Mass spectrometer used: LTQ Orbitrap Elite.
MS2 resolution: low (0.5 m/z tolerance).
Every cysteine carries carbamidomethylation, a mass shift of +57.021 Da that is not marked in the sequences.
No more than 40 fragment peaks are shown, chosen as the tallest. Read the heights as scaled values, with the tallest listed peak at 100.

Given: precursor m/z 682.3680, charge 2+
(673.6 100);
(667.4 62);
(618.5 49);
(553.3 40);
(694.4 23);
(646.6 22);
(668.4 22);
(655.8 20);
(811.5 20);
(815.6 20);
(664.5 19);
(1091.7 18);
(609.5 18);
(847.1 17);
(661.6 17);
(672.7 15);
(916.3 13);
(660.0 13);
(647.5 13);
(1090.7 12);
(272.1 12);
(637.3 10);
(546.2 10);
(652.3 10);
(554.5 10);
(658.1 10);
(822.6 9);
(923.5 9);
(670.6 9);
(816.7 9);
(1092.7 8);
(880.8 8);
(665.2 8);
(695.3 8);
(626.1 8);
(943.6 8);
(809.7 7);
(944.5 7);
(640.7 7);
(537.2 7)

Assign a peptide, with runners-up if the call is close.
ICFKFDHLRK
Match confidence: almost certain
Runners-up: n/a

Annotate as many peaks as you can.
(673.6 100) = precursor-H2O++;
(667.4 62) = ?;
(618.5 49) = ?;
(553.3 40) = y4;
(694.4 23) = ?;
(646.6 22) = ?;
(668.4 22) = y5;
(655.8 20) = ?;
(811.5 20) = b6;
(815.6 20) = y6;
(664.5 19) = ?;
(1091.7 18) = ?;
(609.5 18) = b9++;
(847.1 17) = ?;
(661.6 17) = ?;
(672.7 15) = ?;
(916.3 13) = ?;
(660.0 13) = ?;
(647.5 13) = ?;
(1090.7 12) = y8;
(272.1 12) = ?;
(637.3 10) = ?;
(546.2 10) = ?;
(652.3 10) = ?;
(554.5 10) = y4 13C;
(658.1 10) = ?;
(822.6 9) = ?;
(923.5 9) = ?;
(670.6 9) = ?;
(816.7 9) = y6 13C;
(1092.7 8) = ?;
(880.8 8) = ?;
(665.2 8) = ?;
(695.3 8) = ?;
(626.1 8) = y9++;
(943.6 8) = y7;
(809.7 7) = ?;
(944.5 7) = ?;
(640.7 7) = ?;
(537.2 7) = ?

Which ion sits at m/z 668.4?
m/z 668.4: y5, the last 5 residues (DHLRK), charge 1+.

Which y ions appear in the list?
y4, y5, y6, y7, y8 and y9.

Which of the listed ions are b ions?
b6 and b9.

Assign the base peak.
The ion precursor-H2O++ gives the peak at m/z 673.6; it corresponds to the whole peptide after loss of water.